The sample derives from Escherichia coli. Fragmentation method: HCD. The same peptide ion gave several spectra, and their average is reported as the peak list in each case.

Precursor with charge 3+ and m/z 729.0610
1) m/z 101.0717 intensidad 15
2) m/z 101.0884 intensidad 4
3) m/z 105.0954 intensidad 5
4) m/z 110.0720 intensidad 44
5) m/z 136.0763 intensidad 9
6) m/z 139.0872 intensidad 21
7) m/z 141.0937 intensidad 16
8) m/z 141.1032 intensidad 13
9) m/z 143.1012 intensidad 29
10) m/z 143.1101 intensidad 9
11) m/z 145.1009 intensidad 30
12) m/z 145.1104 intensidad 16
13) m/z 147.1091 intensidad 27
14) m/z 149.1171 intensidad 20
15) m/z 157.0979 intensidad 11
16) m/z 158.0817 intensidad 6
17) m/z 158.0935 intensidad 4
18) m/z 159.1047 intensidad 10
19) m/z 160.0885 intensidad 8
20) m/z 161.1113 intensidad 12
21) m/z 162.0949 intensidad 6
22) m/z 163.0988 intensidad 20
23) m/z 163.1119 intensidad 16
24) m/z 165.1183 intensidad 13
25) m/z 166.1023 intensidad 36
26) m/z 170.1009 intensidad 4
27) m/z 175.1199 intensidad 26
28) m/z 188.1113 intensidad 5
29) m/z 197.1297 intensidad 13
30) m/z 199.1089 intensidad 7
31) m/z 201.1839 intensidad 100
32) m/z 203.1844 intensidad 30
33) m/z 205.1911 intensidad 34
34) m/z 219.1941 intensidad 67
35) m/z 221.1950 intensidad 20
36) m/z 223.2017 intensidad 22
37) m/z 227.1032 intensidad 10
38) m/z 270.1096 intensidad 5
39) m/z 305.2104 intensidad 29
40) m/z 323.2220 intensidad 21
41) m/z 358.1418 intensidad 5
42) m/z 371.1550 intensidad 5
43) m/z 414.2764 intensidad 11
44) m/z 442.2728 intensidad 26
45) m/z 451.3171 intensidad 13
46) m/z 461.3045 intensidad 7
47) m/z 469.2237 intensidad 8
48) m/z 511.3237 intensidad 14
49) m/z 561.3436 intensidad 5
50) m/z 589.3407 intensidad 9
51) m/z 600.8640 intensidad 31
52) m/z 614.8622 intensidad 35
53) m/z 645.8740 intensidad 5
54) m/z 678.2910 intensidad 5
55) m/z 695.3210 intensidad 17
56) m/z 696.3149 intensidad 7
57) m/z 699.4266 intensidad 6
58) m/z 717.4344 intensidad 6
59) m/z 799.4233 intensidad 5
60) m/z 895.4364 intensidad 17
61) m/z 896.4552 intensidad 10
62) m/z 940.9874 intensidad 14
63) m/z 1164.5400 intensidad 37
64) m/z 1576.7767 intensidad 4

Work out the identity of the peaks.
{"175.1199": "y1", "469.2237": "y3", "695.3210": "y5", "895.4364": "y7", "1164.5400": "y10", "442.2728": "b1", "589.3407": "b2", "511.3237": "b3(2+)", "645.8740": "b6(2+)", "158.0935": "y1-NH3", "678.2910": "y5-NH3", "414.2764": "a1", "561.3436": "a2", "270.1096": "int PGD", "358.1418": "int PEM", "371.1550": "int PGDT", "110.0720": "Imm-H", "136.0763": "Imm-Y", "305.2104": "intact tag", "696.3149": "y5 M+1"}

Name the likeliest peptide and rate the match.
[iTRAQ8plex]-HFK[iTRAQ8plex]PGDTVPEMYR (confidence 99%)

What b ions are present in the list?
b1, b2, b3 and b6.

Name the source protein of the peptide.
Nickel/cobalt homeostasis protein RcnB (rcnB, P64534), residues 48 to 60.

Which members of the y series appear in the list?
y1, y3, y5, y7 and y10.

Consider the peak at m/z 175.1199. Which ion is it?
Ion: y1. m/z: 175.1199. Corresponds to the last residue (R), charge 1+.